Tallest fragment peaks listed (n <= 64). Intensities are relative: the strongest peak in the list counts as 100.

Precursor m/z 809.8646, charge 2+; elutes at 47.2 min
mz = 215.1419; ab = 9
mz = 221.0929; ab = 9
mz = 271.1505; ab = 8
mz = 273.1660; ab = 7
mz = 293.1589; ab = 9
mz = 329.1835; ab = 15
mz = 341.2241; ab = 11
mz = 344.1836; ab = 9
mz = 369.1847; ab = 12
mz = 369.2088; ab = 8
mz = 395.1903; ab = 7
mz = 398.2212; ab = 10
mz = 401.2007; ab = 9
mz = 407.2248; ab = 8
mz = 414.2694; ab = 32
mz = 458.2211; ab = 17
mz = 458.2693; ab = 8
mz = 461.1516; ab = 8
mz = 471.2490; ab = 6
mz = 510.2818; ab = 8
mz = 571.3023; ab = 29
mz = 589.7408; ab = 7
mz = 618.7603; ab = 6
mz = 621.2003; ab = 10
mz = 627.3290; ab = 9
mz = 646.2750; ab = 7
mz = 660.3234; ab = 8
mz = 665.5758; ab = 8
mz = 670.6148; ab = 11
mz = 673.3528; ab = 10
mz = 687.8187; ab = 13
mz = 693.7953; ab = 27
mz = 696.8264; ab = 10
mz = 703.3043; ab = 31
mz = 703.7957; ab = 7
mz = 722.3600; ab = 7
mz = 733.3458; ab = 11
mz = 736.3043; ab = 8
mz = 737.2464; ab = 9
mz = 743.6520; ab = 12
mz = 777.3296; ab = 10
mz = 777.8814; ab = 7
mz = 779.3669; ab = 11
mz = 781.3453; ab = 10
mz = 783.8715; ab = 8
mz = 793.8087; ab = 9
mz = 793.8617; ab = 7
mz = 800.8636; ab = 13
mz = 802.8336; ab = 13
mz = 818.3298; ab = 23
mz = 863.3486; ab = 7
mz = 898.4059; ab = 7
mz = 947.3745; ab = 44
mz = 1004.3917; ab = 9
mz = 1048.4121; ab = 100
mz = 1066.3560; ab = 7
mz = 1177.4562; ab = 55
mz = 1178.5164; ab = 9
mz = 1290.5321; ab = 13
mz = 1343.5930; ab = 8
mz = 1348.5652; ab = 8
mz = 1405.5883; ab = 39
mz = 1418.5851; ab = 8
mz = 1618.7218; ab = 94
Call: TLGGLETEDDYSYR
ID confidence: 99%
Modifications: none
Elemental formula: C69H103N17O28
Calculated mass: 1617.7158 Da
Matched intensity: 50%
Bond coverage: 7 of 13
Protein: Cathepsin F (CTSF, Q0VCU3)
Protein positions: 323-336
Organism: Bos taurus
Observed mass: 1617.715 Da
Order taken from the database: T1-L2, D10-R14
Matched peaks: b(2) = 215.1419 | b(4) = 329.1835 | int. LET = 344.1836 | int. GLET = 401.2007 | int. TEDD = 461.1516 | b(6) = 571.3023 | y(12)-H2O²⁺ = 693.7953 | y(5) = 703.3043 | precursor-H2O²⁺ = 800.8636 | y(6) = 818.3298 | b(9)-H2O = 898.4059 | y(7) = 947.3745 | y(8) = 1048.4121 | y(9) = 1177.4562 | y(10) = 1290.5321 | precursor = 1618.7218

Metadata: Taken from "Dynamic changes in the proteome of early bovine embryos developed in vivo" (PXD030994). The sample analysed here came from Bos taurus. Digestion enzyme: trypsin. The mass spectrometer was timsTOF Pro.